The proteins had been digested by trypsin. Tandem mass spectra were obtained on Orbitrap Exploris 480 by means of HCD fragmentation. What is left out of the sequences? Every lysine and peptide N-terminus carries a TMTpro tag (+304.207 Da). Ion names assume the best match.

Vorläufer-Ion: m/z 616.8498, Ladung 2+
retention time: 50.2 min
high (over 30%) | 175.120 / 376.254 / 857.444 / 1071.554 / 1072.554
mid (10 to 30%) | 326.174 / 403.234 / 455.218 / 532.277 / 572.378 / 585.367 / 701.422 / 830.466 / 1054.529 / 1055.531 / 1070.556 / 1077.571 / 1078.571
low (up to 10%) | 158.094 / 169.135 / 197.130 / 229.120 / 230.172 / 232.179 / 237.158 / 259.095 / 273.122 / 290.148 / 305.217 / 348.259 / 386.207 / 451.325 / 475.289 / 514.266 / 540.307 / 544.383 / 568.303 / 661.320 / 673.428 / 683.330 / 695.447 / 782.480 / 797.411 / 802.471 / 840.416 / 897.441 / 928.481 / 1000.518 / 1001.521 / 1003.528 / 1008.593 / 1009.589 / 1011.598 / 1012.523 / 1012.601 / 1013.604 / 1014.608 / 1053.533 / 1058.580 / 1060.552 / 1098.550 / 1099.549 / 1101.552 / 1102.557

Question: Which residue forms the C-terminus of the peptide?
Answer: Arginine, i.e. R.

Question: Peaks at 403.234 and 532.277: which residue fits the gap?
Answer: Subtraction gives 129.043, which matches the residue mass of glutamate (E) (129.043).

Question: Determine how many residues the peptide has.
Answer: 8 residues in total.

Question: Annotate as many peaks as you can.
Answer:
175.120	y1
290.148	y2
403.234	y3
532.277	y4
661.320	y5
857.444	y7
376.254	b1
572.378	b3
701.422	b4
830.466	b5
1058.580	b7
158.094	y1-NH3
273.122	y2-NH3
386.207	y3-NH3
514.266	y4-H2O
840.416	y7-NH3
348.259	a1
544.383	a3
673.428	a4
802.471	a5
326.174	PVE internal
455.218	PVEE internal
568.303	PVEEL internal
683.330	PVEELD internal
305.217	cleaved tag

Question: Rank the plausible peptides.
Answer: APVEELDR
ID confidence: confident